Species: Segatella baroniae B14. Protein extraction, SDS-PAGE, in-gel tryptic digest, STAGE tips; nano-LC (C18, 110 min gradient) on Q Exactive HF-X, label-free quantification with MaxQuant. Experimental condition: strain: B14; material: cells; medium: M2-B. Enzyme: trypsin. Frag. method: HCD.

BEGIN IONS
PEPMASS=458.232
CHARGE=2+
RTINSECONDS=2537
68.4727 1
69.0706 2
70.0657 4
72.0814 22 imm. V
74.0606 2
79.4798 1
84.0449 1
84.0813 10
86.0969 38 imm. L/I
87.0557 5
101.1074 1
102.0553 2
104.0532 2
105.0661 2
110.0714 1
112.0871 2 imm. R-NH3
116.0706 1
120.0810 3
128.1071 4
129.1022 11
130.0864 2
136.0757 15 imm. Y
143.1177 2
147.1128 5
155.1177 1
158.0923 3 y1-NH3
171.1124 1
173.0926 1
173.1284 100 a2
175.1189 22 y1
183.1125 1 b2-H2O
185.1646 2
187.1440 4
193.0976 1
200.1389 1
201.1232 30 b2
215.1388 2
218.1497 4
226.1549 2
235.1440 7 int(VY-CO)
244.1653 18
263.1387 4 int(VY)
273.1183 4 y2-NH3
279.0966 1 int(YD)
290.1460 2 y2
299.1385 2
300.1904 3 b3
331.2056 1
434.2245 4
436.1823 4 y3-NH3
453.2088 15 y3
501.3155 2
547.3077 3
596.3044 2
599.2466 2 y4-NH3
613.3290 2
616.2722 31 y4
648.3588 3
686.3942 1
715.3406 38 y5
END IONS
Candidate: SIVYYDR (firm)
Elemental formula: C42H62N10O13; Calculated monoisotopic mass: 914.4498 Da; Explained intensity: 74%; Bonds covered: 5 of 6; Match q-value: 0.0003; Protein's organism: Segatella baroniae; Measured neutral mass: 914.449 Da; Residues the ladder does not order: S1-I2